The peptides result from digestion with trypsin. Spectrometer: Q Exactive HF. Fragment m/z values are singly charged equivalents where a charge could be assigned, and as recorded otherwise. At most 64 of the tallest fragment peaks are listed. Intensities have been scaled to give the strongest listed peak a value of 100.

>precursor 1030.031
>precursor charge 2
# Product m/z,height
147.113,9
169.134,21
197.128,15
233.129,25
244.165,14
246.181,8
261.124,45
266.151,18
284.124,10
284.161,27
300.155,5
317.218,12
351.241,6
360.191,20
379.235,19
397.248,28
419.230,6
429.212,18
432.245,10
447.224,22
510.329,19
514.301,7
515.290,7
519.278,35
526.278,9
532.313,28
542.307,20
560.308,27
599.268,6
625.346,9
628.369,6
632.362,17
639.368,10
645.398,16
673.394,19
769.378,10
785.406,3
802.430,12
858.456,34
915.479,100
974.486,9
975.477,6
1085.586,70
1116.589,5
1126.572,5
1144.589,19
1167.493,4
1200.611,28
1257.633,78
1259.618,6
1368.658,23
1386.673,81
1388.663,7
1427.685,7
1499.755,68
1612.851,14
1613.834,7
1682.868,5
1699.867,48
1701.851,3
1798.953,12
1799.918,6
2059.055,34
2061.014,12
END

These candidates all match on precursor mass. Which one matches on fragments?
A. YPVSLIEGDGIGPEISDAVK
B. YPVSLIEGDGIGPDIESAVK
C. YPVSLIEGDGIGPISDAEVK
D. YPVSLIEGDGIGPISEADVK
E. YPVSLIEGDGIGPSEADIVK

Which one? A, YPVSLIEGDGIGPEISDAVK. b and y ions matched to peaks: 24 for A, 21 for B, 21 for C, 21 for D and 20 for E.

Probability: 99%
Peak annotations:
m/z 147.113: y1
m/z 246.181: y2
m/z 317.218: y3
m/z 432.245: y4
m/z 519.278: y5
m/z 632.362: y6
m/z 858.456: y8
m/z 915.479: y9
m/z 1085.586: y11
m/z 1200.611: y12
m/z 1257.633: y13
m/z 1386.673: y14
m/z 1499.755: y15
m/z 1612.851: y16
m/z 1699.867: y17
m/z 1798.953: y18
m/z 261.124: b2
m/z 360.191: b3
m/z 447.224: b4
m/z 560.308: b5
m/z 673.394: b6
m/z 802.430: b7
m/z 974.486: b9
m/z 1144.589: b11
m/z 1368.658: y14-H2O
m/z 429.212: b4-H2O
m/z 1126.572: b11-H2O
m/z 233.129: a2
m/z 419.230: a4
m/z 532.313: a5
m/z 645.398: a6
m/z 1116.589: a11
m/z 2059.055: precursor
m/z 169.134: internal PV-CO
m/z 197.128: internal PV
m/z 266.151: internal PVS-H2O
m/z 284.124: internal GPE
m/z 284.161: internal PVS
m/z 300.155: internal IEG
m/z 397.248: internal PVSL
m/z 510.329: internal PVSLI
m/z 639.368: internal PVSLIE